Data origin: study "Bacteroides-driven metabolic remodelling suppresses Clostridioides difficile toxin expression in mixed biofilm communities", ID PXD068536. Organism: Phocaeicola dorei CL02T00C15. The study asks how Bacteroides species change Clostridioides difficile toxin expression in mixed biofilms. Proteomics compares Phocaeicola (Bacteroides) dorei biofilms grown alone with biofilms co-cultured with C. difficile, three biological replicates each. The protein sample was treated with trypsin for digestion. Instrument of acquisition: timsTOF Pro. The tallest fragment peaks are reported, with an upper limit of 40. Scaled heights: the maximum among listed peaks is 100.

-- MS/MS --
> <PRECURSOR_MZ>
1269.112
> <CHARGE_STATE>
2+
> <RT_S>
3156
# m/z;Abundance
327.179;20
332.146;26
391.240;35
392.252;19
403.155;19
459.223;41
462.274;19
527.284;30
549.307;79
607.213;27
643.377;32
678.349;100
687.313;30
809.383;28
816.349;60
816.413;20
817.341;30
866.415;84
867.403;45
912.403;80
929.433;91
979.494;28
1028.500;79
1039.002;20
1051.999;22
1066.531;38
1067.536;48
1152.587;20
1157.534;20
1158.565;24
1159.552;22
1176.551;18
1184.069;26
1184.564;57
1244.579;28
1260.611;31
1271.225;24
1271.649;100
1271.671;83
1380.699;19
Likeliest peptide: AVSNSNNEIVEISNSLGMESAMLK (confidence 0.99)
Modifications: none
Molecular formula: C104H177N29O40S2
Calculated mass: 2536.2149 Da
Explained intensity: 62%
Bonds covered: 15 of 23
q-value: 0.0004
Interpreted peaks: y_3 at 391.240, int. SNSN at 403.155, b_5 at 459.223, y_4 at 462.274, y_5 at 549.307, y_6 at 678.349, b_7 at 687.313, y_7 at 809.383, b_8 at 816.349, y_8 at 866.415, b_9-NH3 at 912.403, b_9 at 929.433, y_9 at 979.494, b_10 at 1028.500, y_10 at 1066.531, y_10 M+1 at 1067.536, b_11 at 1157.534, y_22²⁺ at 1184.069, y_22²⁺ M+1 at 1184.564, precursor-NH3²⁺ at 1260.611, y_13 at 1380.699